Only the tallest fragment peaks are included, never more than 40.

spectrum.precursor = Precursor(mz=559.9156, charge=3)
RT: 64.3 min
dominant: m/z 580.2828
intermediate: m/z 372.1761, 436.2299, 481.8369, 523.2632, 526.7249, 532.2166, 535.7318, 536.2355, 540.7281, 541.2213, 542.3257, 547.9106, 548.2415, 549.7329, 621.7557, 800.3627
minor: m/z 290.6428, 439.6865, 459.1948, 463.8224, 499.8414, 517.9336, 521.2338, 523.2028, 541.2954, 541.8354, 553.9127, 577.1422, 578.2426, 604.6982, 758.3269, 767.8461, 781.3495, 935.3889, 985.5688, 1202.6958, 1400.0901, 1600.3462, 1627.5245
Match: GSNFRGGSDGYGSGRGF (90%)
Modifications: none
Formula: C70H100N24O25
Monoisotopic mass: 1676.7291 Da
Precursor mass error: -2.5 ppm
Intensity explained: 57%
Bonds covered: 5 of 16
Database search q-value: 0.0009
From protein: Heterogeneous nuclear ribonucleoproteins A2/B1 (HNRNPA2B1, P22626)
Precursor neutral mass: 1676.725 Da
Order not shown by the fragments: G1-D9, G14-F17
Peak assignments: y6++ at 290.6428; y7++ at 372.1761; y4 at 436.2299; b9++ at 439.6865; b10-H2O++ at 459.1948; y5 at 523.2632; b11-H2O++ at 540.7281; b11-NH3++ at 541.2213; b11++ at 549.7329; parent-H2O+++ at 553.9127; b12++ at 578.2426; y6 at 580.2828; b13++ at 621.7557; y15-H2O++ at 758.3269; y8 at 800.3627; b10 at 935.3889

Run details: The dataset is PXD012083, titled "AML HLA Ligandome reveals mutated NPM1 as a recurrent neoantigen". The analysed material came from Homo sapiens. The sample: material: peripheral blood mononuclear cells; clinical group: acute myeloid leukemia; extract: HLA-bound peptides (immunoprecipitation). Keep in mind that nobody digested this sample with a protease before measuring it. Acquired with CID fragmentation.